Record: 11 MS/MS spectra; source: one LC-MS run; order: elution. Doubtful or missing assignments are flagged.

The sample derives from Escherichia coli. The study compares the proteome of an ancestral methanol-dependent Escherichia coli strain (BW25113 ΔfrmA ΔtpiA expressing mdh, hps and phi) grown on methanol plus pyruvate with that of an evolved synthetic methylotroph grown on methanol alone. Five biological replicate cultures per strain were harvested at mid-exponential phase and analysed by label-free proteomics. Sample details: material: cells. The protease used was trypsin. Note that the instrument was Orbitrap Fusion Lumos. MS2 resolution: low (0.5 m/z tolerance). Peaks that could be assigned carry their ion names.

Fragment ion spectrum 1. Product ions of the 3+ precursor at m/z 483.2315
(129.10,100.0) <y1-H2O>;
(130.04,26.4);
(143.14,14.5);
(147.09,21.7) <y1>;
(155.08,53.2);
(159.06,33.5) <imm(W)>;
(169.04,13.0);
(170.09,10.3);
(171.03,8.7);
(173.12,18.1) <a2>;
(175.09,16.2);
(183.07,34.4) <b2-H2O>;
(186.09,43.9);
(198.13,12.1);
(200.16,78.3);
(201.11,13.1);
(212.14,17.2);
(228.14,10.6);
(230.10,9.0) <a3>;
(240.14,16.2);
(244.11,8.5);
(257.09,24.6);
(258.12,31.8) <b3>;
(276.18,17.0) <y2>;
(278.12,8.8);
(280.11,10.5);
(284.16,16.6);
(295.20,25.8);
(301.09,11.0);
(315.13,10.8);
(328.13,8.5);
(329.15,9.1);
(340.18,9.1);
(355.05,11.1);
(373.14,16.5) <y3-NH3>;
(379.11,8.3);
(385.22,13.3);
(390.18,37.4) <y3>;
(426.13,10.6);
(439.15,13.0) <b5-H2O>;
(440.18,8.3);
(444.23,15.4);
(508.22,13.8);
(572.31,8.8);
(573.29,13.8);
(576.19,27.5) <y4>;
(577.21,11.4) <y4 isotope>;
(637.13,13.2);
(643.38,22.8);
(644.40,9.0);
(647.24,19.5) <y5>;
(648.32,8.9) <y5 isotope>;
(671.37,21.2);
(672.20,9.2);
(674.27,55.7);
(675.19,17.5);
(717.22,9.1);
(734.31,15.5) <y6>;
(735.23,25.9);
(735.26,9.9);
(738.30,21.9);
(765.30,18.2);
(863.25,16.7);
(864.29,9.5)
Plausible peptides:
- EAGQAKESAWNEK - 0.99
Calculated mass: 1446.6739 Da; Share of listed intensity explained: 33%; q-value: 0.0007; Measured neutral mass: 1446.673 Da

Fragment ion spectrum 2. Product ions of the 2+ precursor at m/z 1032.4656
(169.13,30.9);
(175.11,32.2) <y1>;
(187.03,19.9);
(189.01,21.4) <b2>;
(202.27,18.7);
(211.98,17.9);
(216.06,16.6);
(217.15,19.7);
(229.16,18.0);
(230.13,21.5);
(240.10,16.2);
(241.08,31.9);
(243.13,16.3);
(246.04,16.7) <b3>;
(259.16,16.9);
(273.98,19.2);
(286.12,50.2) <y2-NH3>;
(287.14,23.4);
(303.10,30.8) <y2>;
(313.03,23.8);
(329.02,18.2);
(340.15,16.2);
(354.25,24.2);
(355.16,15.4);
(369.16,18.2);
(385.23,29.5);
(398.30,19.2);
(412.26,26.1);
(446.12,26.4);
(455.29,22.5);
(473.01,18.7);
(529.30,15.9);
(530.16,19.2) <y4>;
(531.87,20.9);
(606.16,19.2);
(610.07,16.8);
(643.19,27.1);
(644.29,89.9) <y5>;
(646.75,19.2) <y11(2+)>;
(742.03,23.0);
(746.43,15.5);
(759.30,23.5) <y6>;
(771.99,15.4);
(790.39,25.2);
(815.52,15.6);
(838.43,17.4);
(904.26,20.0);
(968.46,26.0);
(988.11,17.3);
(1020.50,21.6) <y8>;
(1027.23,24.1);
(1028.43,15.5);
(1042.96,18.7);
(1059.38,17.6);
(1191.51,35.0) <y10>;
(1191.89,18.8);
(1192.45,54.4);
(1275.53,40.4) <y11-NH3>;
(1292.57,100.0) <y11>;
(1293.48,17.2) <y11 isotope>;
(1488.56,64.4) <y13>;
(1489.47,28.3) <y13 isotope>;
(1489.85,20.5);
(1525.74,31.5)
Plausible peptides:
- GMGESNPVTGNTC[+57.0215]DNVKQR - 0.99
Calculated mass: 2062.9160 Da; Share of listed intensity explained: 37%; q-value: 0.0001; Measured neutral mass: 2062.917 Da

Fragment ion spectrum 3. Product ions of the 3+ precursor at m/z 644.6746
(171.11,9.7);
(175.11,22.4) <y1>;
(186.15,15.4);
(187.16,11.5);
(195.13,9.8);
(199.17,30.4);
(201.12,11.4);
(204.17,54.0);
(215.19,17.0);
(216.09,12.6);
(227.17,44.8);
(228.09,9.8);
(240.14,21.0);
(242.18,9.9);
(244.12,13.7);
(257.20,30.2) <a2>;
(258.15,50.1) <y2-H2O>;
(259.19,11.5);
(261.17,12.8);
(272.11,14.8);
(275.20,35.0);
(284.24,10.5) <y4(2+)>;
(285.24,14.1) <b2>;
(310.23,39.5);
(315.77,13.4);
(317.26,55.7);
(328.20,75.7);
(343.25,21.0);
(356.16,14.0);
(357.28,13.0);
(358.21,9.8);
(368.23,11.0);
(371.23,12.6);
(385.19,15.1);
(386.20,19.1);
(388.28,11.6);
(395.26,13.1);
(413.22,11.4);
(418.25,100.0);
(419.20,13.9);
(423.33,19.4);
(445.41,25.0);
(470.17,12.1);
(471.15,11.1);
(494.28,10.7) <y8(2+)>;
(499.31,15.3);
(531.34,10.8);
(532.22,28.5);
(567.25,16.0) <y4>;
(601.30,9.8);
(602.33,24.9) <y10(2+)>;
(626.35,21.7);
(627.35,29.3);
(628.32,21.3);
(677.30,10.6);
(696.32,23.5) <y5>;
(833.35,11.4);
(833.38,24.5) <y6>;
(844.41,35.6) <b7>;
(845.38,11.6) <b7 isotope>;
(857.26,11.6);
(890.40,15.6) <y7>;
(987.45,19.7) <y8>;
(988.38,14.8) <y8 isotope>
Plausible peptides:
- RKFIIADTPGHEQYTR - 0.99
Calculated mass: 1931.0013 Da; Share of listed intensity explained: 24%; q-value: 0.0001; Measured neutral mass: 1931.002 Da

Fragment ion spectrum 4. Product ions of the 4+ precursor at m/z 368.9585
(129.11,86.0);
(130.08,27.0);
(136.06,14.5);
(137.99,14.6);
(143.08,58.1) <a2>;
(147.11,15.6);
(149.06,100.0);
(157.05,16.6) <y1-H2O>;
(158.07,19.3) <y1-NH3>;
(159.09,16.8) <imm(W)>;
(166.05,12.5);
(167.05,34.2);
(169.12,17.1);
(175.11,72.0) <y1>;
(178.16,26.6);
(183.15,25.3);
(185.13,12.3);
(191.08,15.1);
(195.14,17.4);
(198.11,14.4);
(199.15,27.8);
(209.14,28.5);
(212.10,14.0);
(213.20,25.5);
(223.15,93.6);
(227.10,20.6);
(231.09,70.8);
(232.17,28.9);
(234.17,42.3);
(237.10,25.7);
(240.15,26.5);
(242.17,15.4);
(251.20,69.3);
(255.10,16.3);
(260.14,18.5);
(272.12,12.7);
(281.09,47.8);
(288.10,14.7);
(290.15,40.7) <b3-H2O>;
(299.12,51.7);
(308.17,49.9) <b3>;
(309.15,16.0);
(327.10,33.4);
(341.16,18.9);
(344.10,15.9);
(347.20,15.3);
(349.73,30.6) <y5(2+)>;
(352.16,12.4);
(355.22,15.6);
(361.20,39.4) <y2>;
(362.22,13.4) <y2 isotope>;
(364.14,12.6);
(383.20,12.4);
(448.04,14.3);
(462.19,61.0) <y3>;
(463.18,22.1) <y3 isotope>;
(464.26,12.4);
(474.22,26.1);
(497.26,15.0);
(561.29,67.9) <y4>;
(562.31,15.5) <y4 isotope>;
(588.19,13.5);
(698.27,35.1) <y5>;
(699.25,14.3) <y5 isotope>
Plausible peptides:
- GLHLPEKHVTWR - 0.99
Calculated mass: 1471.8048 Da; Share of listed intensity explained: 30%; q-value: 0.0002; Measured neutral mass: 1471.805 Da

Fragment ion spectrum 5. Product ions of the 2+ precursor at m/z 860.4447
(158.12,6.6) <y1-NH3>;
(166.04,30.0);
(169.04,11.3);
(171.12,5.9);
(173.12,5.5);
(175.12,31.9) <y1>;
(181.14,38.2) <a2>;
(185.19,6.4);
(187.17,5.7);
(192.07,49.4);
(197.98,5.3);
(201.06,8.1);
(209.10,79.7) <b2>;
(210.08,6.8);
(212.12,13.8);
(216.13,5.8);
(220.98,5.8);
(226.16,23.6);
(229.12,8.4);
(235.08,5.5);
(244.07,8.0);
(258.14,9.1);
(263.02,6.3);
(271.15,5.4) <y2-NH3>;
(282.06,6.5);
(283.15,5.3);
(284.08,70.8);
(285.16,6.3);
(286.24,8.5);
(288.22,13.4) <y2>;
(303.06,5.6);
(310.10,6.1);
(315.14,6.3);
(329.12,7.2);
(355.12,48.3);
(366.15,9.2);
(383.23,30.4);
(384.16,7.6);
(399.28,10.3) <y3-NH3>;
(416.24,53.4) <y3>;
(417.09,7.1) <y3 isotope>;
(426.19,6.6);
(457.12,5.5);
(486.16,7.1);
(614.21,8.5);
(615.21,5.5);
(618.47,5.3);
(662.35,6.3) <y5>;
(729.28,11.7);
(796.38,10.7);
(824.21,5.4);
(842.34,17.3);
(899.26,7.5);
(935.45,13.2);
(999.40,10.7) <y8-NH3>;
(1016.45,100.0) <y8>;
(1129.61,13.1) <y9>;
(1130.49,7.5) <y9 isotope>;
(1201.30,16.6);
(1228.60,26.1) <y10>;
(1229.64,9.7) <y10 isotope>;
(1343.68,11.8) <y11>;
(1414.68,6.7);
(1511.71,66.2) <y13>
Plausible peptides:
- AHPADVLPQEMDKLR - 0.99
Calculated mass: 1718.8774 Da; Share of listed intensity explained: 47%; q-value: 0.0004; Measured neutral mass: 1718.875 Da

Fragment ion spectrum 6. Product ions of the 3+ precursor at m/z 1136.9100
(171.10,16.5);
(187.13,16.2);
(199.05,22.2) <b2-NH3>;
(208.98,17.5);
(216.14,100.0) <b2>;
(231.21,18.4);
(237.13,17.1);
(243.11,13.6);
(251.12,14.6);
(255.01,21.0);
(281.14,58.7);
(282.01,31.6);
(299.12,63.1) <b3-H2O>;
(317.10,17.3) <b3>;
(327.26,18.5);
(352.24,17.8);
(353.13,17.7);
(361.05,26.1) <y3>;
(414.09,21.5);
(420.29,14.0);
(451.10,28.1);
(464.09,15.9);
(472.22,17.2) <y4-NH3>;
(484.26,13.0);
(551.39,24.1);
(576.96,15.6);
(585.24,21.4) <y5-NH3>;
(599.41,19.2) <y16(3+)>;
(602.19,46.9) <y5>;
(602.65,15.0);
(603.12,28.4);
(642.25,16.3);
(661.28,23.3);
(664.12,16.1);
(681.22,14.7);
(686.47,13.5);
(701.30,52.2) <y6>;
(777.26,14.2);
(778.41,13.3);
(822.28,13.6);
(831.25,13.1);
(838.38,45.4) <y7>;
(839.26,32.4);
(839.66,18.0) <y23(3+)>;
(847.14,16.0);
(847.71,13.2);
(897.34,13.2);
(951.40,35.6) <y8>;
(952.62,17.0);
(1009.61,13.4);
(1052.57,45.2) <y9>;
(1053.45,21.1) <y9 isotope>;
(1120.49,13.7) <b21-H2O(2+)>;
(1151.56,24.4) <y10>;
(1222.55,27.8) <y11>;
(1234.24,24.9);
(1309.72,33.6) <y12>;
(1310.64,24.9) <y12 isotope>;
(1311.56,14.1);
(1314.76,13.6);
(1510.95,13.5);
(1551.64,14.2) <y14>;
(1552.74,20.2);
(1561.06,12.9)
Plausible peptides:
- NTTIPTKHSQVFSTAEDNQSAVTIHVLQGER - 0.90
Calculated mass: 3407.7070 Da; Share of listed intensity explained: 46%; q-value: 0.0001; Measured neutral mass: 3407.708 Da

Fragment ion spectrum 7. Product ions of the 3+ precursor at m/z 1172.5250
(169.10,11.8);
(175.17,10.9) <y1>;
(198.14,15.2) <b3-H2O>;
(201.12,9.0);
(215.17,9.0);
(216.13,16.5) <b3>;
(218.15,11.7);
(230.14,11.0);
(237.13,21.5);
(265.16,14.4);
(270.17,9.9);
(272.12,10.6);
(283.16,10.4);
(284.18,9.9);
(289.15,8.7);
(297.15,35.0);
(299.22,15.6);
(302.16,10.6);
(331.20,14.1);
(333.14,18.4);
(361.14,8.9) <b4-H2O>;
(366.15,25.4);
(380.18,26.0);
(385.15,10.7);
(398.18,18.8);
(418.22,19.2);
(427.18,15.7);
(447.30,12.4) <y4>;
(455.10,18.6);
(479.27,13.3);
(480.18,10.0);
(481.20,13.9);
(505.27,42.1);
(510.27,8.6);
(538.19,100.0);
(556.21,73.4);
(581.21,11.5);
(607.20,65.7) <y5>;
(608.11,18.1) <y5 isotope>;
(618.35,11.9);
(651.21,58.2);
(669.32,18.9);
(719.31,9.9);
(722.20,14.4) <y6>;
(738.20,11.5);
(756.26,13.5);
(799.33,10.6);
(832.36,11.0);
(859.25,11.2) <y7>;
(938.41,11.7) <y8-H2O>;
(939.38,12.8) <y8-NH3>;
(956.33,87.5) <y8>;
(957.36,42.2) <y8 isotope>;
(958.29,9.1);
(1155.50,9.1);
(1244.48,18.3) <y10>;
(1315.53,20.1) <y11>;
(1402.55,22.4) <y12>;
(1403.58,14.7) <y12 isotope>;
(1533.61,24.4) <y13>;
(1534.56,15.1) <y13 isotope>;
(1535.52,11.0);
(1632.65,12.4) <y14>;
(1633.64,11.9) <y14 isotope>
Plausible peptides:
- GGTYTPAQTVTLGDETYQVMSAC[+57.0215]KPHDC[+57.0215]GSQR - 0.90
Calculated mass: 3514.5552 Da; Share of listed intensity explained: 36%; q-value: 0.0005; Measured neutral mass: 3514.553 Da

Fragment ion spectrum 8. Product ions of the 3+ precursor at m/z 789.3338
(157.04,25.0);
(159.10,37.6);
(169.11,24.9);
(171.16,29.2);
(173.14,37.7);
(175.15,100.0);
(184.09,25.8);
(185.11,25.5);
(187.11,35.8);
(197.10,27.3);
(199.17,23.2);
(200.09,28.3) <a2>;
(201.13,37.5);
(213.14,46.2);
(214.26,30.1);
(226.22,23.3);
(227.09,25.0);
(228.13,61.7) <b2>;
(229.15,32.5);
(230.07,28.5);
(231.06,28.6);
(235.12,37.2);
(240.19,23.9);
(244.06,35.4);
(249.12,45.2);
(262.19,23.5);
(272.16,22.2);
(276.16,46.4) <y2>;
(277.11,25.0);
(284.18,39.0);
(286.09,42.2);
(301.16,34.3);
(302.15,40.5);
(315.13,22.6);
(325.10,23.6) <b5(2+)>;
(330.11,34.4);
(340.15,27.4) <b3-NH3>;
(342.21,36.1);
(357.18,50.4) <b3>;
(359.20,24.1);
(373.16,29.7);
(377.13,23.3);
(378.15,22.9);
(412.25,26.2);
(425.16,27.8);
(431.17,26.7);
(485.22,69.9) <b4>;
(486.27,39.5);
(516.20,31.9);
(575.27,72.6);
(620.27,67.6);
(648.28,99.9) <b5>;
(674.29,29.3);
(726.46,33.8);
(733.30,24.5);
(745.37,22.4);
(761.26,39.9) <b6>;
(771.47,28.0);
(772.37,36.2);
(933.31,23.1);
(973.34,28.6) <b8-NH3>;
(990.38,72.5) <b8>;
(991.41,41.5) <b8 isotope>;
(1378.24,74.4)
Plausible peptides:
- RAEQYLNDMTDDDFNDFKE - 0.90
Calculated mass: 2364.9805 Da; Share of listed intensity explained: 25%; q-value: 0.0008; Measured neutral mass: 2364.980 Da

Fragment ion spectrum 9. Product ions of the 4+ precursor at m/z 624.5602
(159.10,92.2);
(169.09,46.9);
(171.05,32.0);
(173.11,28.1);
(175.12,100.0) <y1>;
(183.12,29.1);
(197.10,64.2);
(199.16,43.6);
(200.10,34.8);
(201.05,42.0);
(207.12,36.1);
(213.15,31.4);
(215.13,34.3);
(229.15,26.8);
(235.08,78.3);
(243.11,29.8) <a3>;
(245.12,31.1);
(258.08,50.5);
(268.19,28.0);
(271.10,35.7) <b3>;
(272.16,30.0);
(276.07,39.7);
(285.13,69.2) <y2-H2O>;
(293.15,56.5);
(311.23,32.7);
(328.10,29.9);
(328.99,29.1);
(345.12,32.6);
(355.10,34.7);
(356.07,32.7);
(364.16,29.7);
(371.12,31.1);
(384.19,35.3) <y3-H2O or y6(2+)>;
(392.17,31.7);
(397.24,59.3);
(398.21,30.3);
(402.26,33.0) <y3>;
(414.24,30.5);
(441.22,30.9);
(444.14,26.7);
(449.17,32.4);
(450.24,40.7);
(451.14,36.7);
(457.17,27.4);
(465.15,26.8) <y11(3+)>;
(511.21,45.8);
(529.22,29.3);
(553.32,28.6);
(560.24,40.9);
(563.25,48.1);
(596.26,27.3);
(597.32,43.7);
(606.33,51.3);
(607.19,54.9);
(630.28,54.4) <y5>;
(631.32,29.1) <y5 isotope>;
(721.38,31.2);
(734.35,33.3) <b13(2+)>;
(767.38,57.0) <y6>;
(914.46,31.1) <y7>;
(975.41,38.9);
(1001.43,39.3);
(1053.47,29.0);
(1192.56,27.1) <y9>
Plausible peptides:
- AAQEDILKAYEAYDFHEVVQR - 0.90
Calculated mass: 2494.2129 Da; Share of listed intensity explained: 22%; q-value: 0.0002; Measured neutral mass: 2494.212 Da

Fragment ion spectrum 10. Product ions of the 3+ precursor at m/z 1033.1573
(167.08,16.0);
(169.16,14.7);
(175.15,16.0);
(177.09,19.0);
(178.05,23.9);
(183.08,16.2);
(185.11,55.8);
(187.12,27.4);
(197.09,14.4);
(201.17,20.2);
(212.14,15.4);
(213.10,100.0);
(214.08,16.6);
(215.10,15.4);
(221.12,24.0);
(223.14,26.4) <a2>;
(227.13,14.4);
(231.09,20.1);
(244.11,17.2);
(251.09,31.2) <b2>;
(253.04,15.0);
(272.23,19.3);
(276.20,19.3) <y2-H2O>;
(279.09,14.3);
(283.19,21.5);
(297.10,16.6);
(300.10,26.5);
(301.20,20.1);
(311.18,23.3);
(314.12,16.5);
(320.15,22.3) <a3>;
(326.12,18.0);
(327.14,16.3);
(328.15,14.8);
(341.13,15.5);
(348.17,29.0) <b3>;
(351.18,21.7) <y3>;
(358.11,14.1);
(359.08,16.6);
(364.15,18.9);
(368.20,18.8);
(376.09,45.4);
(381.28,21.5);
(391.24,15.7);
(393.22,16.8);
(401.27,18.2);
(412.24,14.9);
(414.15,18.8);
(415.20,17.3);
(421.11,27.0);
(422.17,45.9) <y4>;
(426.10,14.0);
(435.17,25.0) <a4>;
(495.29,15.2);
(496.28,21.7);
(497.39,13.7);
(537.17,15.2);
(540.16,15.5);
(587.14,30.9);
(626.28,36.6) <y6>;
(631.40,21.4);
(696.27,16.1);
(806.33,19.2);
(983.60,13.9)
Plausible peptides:
- YSPDYFTFGDVQHDKDTVKDLGFAGFK - 0.60
Measured neutral mass: 3096.450 Da

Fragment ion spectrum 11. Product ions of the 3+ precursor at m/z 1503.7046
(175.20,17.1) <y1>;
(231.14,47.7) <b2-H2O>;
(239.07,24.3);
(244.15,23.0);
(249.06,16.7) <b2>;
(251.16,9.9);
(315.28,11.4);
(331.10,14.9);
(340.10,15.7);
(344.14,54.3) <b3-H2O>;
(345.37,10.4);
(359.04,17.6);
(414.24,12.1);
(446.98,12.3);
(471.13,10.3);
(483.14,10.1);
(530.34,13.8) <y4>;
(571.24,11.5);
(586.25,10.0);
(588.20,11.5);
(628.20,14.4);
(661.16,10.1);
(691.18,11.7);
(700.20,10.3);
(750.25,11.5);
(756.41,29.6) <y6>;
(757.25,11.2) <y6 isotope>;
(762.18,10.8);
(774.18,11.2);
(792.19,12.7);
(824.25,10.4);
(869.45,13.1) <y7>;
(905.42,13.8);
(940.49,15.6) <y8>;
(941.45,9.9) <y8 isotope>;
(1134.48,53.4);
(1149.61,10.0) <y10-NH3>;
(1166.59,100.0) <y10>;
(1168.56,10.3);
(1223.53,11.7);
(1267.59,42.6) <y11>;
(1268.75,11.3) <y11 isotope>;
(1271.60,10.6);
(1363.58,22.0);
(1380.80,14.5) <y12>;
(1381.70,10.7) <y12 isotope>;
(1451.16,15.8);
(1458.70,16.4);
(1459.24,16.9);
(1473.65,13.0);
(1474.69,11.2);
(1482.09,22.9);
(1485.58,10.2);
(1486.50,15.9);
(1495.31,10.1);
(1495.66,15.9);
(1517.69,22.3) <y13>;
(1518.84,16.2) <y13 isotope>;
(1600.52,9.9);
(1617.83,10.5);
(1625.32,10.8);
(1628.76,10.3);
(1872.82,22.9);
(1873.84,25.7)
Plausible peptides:
- FTLLPTC[+57.0215]C[+57.0215]LGNC[+57.0215]DKGPNMMIDEDTHAHLTPEAIPELLER - 0.90
Calculated mass: 4508.0943 Da; Share of listed intensity explained: 41%; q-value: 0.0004; Measured neutral mass: 4508.092 Da